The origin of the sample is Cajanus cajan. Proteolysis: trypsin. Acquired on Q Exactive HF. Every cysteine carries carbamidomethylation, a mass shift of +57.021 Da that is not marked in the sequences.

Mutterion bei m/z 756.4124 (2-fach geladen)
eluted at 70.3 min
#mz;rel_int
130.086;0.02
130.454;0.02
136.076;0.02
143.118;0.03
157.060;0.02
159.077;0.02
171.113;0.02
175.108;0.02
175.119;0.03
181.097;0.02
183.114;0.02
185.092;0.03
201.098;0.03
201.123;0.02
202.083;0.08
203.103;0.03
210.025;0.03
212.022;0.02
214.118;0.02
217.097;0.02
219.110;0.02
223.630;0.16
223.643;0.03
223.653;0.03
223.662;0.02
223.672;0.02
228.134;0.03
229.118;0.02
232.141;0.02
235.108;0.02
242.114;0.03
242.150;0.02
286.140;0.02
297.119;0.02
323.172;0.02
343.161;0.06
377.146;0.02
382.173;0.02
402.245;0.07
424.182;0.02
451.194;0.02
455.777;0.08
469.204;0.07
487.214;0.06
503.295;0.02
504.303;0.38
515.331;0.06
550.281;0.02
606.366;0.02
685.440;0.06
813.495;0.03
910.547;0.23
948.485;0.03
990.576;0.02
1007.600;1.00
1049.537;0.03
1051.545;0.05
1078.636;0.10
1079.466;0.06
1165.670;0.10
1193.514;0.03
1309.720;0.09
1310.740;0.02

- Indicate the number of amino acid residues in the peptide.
  It contains 16 residues.

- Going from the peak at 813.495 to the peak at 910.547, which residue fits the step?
  The gap is 97.052, which matches proline (P), residue mass 97.053.

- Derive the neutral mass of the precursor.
  Using (m/z − 1.00728) × 2, the mass is 1510.810 Da.

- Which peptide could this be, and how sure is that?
  TTGSSAPPQGLLGLGR
Confidence: 99%
Runners-up: none found

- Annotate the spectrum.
  1007.60 -> y10, 504.30 -> y10(2+), 910.55 -> y9, 1165.67 -> y12, 1078.64 -> y11, 1309.72 -> y14, 455.78 -> y9(2+), 402.25 -> y4, 343.16 -> internal-SSAP, 685.44 -> y7, 487.21 -> b6-H2O, 515.33 -> y5, 813.50 -> y8, 203.10 -> b2, 143.12 -> internal-GL-CO, 228.13 -> internal-GLG, 185.09 -> b2-H2O, 175.12 -> y1, 242.11 -> b3-H2O, 990.58 -> y10-NH3, 175.11 -> a2, 159.08 -> internal-TG, 171.11 -> internal-GL, 323.17 -> internal-PPQ, 232.14 -> y2